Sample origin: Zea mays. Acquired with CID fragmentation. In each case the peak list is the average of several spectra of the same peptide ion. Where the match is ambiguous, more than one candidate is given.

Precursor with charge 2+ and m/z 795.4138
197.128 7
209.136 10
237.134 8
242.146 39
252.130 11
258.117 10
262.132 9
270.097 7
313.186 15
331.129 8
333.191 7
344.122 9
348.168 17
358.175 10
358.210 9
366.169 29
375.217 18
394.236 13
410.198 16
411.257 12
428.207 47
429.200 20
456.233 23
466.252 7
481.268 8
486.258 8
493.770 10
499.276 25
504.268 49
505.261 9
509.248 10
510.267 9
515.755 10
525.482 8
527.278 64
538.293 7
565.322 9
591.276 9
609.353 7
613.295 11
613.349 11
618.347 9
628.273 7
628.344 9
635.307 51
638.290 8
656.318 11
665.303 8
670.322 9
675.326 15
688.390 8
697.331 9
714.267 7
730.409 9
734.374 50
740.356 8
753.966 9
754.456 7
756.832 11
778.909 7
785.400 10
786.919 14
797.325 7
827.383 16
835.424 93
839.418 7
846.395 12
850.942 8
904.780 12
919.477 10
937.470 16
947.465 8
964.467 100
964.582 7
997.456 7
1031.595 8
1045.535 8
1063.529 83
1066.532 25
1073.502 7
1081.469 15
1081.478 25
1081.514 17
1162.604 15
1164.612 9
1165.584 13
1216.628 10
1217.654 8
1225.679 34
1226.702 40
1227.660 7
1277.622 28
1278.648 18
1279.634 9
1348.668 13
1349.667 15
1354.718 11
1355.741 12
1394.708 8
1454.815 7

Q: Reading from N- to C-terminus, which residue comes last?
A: Lysine [K].

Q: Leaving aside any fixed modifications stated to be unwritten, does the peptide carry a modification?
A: No, none.

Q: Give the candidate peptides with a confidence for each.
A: AAVADVVETVMGQTAK [confident]

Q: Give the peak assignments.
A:
y5 504.268
y6 635.307
y7 734.374
y8 835.424
y9 964.467
y10 1063.529
y11 1162.604
y12 1277.622
y13 1348.668
b3 242.146
b4 313.186
b5 428.207
b6 527.278
y5-H2O 486.258
y10-H2O 1045.535
b5-H2O 410.198
b10-H2O 937.470
a6 499.276
y13 isotope 1349.667